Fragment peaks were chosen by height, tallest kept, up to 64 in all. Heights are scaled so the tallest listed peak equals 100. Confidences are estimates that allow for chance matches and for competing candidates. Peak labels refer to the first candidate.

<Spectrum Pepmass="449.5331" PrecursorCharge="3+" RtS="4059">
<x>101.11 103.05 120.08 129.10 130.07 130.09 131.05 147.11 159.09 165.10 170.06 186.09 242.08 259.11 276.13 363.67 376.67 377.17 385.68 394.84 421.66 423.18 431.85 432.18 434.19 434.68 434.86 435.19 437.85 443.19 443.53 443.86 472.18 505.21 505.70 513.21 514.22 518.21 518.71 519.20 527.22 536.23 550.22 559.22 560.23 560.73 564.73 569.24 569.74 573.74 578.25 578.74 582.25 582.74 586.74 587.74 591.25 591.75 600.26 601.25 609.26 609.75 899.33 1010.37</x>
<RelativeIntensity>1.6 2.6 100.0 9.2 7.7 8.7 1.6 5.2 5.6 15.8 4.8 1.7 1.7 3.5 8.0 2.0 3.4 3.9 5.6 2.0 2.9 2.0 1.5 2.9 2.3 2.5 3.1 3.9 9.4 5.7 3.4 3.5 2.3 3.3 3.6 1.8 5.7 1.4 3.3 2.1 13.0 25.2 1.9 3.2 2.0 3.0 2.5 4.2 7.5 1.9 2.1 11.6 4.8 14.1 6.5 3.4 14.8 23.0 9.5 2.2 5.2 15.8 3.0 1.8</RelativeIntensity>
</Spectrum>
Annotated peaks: no assignments
Peptide call: none found
Measured neutral mass: 1345.577 Da

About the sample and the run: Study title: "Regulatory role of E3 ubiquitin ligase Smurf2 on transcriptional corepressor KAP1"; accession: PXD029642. Sample source (organism): Homo sapiens. The sample: strain: HEK293T; material: cells; genotype: FLAG-KAP1 overexpression. The digest was prepared with trypsin. Instrument and fragmentation method: Q Exactive, HCD.